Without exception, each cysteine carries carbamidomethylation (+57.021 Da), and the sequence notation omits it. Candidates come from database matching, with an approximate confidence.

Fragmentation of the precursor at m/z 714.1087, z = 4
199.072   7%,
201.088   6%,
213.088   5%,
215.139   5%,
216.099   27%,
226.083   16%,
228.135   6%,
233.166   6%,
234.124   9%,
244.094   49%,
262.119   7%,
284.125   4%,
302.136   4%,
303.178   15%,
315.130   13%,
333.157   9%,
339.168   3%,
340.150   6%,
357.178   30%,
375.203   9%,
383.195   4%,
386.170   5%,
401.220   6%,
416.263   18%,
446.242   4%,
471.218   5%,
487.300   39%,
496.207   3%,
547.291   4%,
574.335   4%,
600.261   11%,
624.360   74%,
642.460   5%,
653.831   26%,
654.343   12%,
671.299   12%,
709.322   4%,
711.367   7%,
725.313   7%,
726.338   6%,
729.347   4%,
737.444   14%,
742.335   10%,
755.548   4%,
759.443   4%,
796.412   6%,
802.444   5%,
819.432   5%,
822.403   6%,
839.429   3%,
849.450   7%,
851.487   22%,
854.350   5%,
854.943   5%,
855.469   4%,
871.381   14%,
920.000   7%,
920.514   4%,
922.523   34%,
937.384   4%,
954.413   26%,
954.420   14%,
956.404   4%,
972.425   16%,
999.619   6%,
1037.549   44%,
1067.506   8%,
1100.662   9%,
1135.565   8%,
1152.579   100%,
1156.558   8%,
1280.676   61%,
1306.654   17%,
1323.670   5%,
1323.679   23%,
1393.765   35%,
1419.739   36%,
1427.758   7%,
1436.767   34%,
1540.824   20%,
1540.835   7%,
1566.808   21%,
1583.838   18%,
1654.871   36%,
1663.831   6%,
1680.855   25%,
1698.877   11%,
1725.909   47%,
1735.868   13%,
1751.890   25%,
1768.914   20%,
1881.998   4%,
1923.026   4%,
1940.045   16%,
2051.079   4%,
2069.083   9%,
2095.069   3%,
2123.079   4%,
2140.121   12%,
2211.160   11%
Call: NELNEAAETLANFLK(+43.01)DDANIHAIQR - 90%
Elemental formula: C121H193N37O43; Calculated monoisotopic mass: 2852.4053 Da; Mass error: +0.1 ppm; Share of listed intensity explained: 67%; Bonds covered: 22 of 24; Order taken from the database: N1-E2, Q24-R25
Peak labels:
- 201.088: int(EA)
- 215.139: int(TL)
- 216.099: a2
- 226.083: b2-H2O
- 228.135: int(LN)
- 234.124: int(NF-CO)
- 244.094: b2
- 262.119: int(NF)
- 284.125: int(AET-H2O)
- 302.136: int(AET)
- 303.178: y2
- 315.130: int(NEA)
- 333.157: int(ANF)
- 339.168: b3-H2O
- 340.150: b3-NH3
- 357.178: b3
- 375.203: int(NFL)
- 386.170: int(NEAA)
- 416.263: y3
- 446.242: int(LANF)
- 471.218: b4
- 487.300: y4
- 547.291: int(FLK(+43.01)D)
- 600.261: b5
- 624.360: y5
- 653.831: y11-NH3 2+
- 671.299: b6
- 725.313: b7-NH3
- 737.444: y6
- 742.335: b7
- 849.450: y14 2+
- 851.487: y7
- 854.350: b8-NH3
- 871.381: b8
- 922.523: y8
- 954.413: b9-H2O
- 972.425: b9
- 1037.549: y9
- 1067.506: b10-H2O
- 1152.579: y10
- 1156.558: b11
- 1306.654: y11-NH3
- 1323.679: y11
- 1419.739: y12-NH3
- 1436.767: y12
- 1566.808: y13-NH3
- 1583.838: y13
- 1680.855: y14-NH3
- 1751.890: y15-NH3
- 1768.914: y15
- 1881.998: y16
- 2095.069: y18-NH3

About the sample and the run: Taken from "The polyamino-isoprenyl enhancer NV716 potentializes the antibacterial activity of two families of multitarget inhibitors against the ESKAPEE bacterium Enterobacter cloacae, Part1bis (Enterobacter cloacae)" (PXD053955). Organism of origin: Enterobacter cloacae. Sample conditions: strain: ATCC 23355; material: cell lysate; extract: streptavidin enrichment of click-labelled proteins. The sample was digested using trypsin. The instrument was Q Exactive Plus. Multiply charged fragments may be listed at their singly charged m/z, since the data were charge-deconvoluted.